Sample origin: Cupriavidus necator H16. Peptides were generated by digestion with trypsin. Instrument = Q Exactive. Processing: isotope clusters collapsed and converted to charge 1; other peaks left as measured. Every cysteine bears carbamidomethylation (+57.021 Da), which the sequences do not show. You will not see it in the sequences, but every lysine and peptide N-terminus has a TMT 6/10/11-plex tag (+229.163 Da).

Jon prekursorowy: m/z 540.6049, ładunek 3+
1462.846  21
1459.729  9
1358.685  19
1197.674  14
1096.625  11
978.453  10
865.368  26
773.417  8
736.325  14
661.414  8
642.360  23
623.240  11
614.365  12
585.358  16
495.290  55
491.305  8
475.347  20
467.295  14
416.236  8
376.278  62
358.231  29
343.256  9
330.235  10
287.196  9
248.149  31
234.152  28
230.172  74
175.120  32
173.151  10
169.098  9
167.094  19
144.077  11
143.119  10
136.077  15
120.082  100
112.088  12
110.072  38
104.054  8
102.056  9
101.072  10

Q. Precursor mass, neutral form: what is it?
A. A neutral mass of 1618.793 Da follows from (m/z − 1.00728) × 3.

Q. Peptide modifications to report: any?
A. Negative.

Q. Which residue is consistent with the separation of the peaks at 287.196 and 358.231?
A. The spacing comes out at 71.035. That corresponds to alanine (A), residue mass 71.037.

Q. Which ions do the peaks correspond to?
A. y1 +R at 175.120, y4 +CCQ at 623.240, y5 +L at 736.325, y6 +E at 865.368, y7 +I at 978.453, b1 +G at 287.196, b2 +A at 358.231, b3 +H at 495.290, b3++ at 248.149, b4 +F at 642.360, a2 at 330.235, a3 at 467.295, a4 at 614.365, Imm-Q at 101.072, Imm-E at 102.056, Imm-H at 110.072, Imm-R-NH3 at 112.088, Imm-F at 120.082, whole tag at 230.172

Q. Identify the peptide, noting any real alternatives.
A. GAHFIELCCQR (confidence 99%)

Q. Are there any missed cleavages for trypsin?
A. Count: 0.

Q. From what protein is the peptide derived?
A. Carboxyltransferase (H16_A0177, Q0KF92), residues 356 to 366; the same sequence is also encoded elsewhere (other genes: 1).

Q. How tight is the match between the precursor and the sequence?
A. Theoretical m/z = 540.6043, thus error = +1.1 ppm.

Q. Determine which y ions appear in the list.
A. y1, y4, y5, y6 and y7.